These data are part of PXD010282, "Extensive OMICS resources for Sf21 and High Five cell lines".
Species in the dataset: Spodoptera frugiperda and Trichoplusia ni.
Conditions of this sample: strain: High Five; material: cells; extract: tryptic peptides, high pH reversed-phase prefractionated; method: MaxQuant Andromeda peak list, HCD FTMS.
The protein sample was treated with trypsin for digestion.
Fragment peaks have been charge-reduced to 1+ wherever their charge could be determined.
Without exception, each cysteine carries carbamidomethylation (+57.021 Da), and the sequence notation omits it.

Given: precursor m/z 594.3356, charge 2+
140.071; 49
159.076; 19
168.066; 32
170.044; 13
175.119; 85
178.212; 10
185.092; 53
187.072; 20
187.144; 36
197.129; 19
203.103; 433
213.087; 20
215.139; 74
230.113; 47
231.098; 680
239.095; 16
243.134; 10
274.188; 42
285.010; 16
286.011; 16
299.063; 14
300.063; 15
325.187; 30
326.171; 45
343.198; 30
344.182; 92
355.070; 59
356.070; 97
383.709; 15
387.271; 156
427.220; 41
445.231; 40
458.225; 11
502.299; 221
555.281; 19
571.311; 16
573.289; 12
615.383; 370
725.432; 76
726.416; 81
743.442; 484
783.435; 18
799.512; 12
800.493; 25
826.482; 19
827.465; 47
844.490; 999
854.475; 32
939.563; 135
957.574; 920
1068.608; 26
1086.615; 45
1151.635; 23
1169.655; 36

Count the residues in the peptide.
10 residues long.

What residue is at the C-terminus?
R, arginine.

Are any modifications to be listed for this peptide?
No modifications to list.

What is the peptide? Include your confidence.
TELTQIDLVR
Confidence: 99%

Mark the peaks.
[(175.119, "y1"), (187.144, "int. LT-CO"), (197.129, "int. LT-H2O"), (203.103, "a2"), (213.087, "b2-H2O"), (215.139, "int. LT"), (230.113, "int. TQ"), (231.098, "b2"), (243.134, "int. EL"), (274.188, "y2"), (325.187, "int. LTQ-H2O"), (326.171, "b3-H2O"), (343.198, "int. LTQ"), (344.182, "b3"), (387.271, "y3"), (427.220, "b4-H2O"), (445.231, "b4"), (458.225, "int. TQID"), (502.299, "y4"), (555.281, "b5-H2O"), (573.289, "b5"), (615.383, "y5"), (725.432, "y6-H2O"), (726.416, "y6-NH3"), (743.442, "y6"), (826.482, "y7-H2O"), (827.465, "y7-NH3"), (844.490, "y7"), (939.563, "y8-H2O"), (957.574, "y8"), (1068.608, "y9-H2O"), (1086.615, "y9")]